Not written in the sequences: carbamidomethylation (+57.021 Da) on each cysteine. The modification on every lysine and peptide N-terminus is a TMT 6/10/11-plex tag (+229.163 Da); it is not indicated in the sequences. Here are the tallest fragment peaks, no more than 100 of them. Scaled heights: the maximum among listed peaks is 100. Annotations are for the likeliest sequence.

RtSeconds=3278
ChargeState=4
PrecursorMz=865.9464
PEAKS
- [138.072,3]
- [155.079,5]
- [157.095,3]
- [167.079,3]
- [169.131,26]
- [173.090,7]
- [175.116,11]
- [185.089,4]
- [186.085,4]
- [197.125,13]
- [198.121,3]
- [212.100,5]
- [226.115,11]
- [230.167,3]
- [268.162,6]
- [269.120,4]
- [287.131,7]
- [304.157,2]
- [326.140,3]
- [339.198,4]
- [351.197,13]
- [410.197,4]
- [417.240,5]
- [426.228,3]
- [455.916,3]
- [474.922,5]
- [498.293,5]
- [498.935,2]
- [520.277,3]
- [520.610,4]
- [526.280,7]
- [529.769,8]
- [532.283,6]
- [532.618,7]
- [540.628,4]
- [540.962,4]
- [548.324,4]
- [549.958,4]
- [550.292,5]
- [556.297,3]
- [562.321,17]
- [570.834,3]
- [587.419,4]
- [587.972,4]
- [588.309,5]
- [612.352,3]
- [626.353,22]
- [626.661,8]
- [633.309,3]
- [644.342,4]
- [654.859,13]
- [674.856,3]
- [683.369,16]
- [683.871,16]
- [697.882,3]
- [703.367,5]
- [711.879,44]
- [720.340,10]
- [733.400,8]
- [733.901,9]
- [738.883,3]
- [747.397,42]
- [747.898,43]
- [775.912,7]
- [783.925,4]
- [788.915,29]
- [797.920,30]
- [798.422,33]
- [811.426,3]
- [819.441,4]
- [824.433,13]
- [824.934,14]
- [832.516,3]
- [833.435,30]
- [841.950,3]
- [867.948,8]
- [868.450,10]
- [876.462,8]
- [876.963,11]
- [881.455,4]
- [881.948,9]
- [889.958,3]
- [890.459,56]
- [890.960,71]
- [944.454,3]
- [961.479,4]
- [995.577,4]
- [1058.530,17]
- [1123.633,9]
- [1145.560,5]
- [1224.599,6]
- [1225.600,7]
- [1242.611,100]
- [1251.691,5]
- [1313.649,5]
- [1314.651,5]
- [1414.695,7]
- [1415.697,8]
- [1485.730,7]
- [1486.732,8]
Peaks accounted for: y1 +R = 175.12 | y2 +E = 304.16 | y3 +I = 417.24 | y5 +SE = 633.31 | y6 +S = 720.34 | y8 +QL = 961.48 | y9 +P = 1058.53 | y9 2+ = 529.77 | y10 +S = 1145.56 | y11 +P = 1242.61 | y12 +A = 1313.65 | y13 +T = 1414.70 | y14 +A = 1485.73 | b1 +K = 587.42 | b4 +ASS = 832.52 | b5 +Y = 995.58 | b5 2+ = 498.29 | b6 +Q = 1123.63 | b6 2+ = 562.32 | b7 +Q = 1251.69 | b7 2+ = 626.35 | b8 2+ +G = 654.86 | b9 2+ +G = 683.37 | b10 2+ +G = 711.88 | b11 2+ +A = 747.40 | b12 2+ +T = 797.92 | b14 2+ +AN = 890.46 | y2-NH3 = 287.13 | y8-NH3 = 944.45 | y11-H2O = 1224.60 | b9-NH3 2+ = 674.86 | b10-NH3 2+ = 703.37 | b11-NH3 2+ = 738.88 | b12-H2O 2+ = 788.92 | b13-H2O 2+ = 824.43 | b14-H2O 2+ = 881.46 | b14-NH3 2+ = 881.95 | internal AT-H2O = 155.08 | internal PS-CO = 157.10 | internal PS-H2O = 167.08 | internal PV-CO = 169.13 | internal AT = 173.09 | internal PS = 185.09 | internal QG = 186.09 | internal PV = 197.13 | internal PQ-CO = 198.12 | internal NP = 212.10 | internal PQ = 226.12 | internal PVA = 268.16 | internal PQL = 339.20 | internal PSPQ = 410.20 | internal SPQL = 426.23 | intact tag = 230.17 | b9 2+ 13C = 683.87 | b11 2+ 13C = 747.90 | b12 2+ 13C = 798.42 | b13-H2O 2+ 13C = 824.93 | b14 2+ 13C = 890.96 | y11-H2O 13C = 1225.60 | y12 13C = 1314.65 | y13 13C = 1415.70 | y14 13C = 1486.73
Call: KASSYQQGGGATANPVATAPSPQLSSEIER, very high, 99%
Elemental formula: C142[13C]8H244N40[15N]2O51
Error: -12.6 ppm
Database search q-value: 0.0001
Neutral mass: 3459.756 Da

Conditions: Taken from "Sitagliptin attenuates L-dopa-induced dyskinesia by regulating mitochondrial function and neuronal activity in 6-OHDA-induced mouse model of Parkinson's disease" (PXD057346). Sample source (organism): Mus musculus. Sample details: run type: fraction series; material: striatum; mixed conditions: vehicle + L-dopa and sitagliptin + L-dopa; fraction: fraction 01. Digested with trypsin. MS instrument: Orbitrap Exploris 240 | fragmentation: HCD.